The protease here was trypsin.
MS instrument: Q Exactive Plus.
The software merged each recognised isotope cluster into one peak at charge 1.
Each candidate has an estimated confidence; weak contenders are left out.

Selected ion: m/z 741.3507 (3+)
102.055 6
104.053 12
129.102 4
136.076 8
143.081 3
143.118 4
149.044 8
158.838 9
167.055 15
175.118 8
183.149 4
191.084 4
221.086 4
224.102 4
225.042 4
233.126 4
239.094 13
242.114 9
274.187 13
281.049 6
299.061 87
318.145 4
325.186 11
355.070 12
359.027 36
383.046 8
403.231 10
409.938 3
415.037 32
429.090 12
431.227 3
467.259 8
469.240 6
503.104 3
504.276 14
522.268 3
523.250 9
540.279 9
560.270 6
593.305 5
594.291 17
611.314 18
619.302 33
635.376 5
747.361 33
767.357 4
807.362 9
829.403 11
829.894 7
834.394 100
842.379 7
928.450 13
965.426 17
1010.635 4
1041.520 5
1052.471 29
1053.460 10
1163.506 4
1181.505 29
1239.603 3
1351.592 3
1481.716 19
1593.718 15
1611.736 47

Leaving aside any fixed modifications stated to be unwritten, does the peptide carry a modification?
No reportable modification.

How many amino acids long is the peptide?
A total of 21 residues.

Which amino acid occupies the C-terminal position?
That is arginine (R).

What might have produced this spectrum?
GSPLNAAPYGIESMSQDTEVR
How sure: 99%
Runners-up: none

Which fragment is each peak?
834.394 = y7+, 1611.736 = y14+, 619.302 = y5+, 747.361 = y6+, 1052.471 = y9+, 1181.505 = y10+, 611.314 = b7+, 594.291 = b7-NH3+, 965.426 = y8+, 1593.718 = y14-H2O+, 504.276 = y4+, 274.187 = y2+, 928.450 = b10+, 104.053 = immonium M, 325.186 = int(PLN), 403.231 = y3+, 540.279 = b6+, 242.114 = b3+, 523.250 = b6-NH3+, 175.118 = y1+, 467.259 = int(PLNAA), 136.076 = immonium Y, 560.270 = int(PYGIE), 102.055 = immonium E, 469.240 = b5+, 1041.520 = b11+, 593.305 = b7-H2O+, 224.102 = b3-H2O+, 318.145 = int(PYG), 1163.506 = y10-H2O+, 522.268 = b6-H2O+, 1239.603 = b13-H2O+, 143.081 = int(AA), 431.227 = int(PYGI)